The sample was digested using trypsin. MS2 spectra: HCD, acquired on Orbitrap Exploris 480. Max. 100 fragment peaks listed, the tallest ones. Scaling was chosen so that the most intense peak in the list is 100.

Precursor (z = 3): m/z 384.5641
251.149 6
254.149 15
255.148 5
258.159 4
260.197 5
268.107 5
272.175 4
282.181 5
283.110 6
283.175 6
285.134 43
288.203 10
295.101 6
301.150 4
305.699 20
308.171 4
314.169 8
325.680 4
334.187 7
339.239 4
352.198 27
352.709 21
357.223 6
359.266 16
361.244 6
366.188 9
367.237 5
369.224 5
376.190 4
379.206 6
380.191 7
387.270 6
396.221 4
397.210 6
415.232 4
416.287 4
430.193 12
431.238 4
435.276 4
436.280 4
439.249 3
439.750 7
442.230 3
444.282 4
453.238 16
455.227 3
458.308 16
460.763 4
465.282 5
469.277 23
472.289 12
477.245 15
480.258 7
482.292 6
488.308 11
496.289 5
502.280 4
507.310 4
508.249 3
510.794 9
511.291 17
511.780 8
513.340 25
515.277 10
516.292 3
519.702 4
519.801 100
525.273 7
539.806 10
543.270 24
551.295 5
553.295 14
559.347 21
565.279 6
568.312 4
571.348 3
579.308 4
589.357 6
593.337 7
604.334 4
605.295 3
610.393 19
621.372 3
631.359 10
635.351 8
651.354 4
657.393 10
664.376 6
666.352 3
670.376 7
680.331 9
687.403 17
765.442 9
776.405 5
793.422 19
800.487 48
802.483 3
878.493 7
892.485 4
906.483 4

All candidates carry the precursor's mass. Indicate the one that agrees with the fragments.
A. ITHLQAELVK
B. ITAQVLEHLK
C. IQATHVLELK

ITHLQAELVK, choice A. b and y ion matches: 13 for A, 4 for B and 5 for C.

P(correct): 98%
Peak labels: 519.801 (y9^2); 800.487 (y7); 352.198 (b3); 469.277 (y8^2); 559.347 (y5); 793.422 (b7); 511.291 (y9-NH3^2); 687.403 (y6); 359.266 (y3); 488.308 (y4); 510.794 (y9-H2O^2); 314.169 (int(AEL)); 670.376 (y6-NH3); 480.258 (int(THLQ)); 334.187 (b3-H2O); 593.337 (b5); 397.210 (b7^2); 379.206 (int(HLQ)); 664.376 (b6); 465.282 (b4); 460.763 (y8-NH3^2); 442.230 (int(LQAE))
Another precursor seems to contribute: KGDELPPGVIK [z=3] - 260.197 (y2); 301.150 (b3); 416.287 (y4); 430.193 (b4); 513.340 (y5); 610.393 (y6)